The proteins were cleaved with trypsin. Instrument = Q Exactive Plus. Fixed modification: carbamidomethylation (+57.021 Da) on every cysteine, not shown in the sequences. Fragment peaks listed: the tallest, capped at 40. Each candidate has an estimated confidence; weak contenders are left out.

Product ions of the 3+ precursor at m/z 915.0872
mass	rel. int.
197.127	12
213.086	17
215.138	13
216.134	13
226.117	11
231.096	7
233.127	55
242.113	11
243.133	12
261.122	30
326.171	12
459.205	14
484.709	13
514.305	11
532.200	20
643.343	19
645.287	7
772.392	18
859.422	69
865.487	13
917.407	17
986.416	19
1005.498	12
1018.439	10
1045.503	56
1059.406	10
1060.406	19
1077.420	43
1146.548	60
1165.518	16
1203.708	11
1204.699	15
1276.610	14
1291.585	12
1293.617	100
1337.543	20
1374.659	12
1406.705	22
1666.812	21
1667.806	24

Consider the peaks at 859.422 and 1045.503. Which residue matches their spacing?
Measured gap 186.081 versus residue mass 186.079: a match to tryptophan (W).

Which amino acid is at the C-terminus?
Lysine (K).

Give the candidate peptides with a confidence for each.
1) LPDGFDGNTCPYIFTWSEERPNK [0.99]

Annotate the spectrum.
- y4, 514.305
- y5, 643.343
- y6, 772.392
- y7, 859.422
- y8, 1045.503
- y9, 1146.548
- y10, 1293.617
- y11, 1406.705
- y13, 1666.812
- b3, 326.171
- b6, 645.287
- b9, 917.407
- b10, 1077.420
- b12, 1337.543
- y10-NH3, 1276.610
- b10-H2O, 1059.406
- b10-NH3, 1060.406
- int PD, 213.086
- int PY-CO, 233.127
- int PY, 261.122
- int WSEE, 532.200
- y13 iso1, 1667.806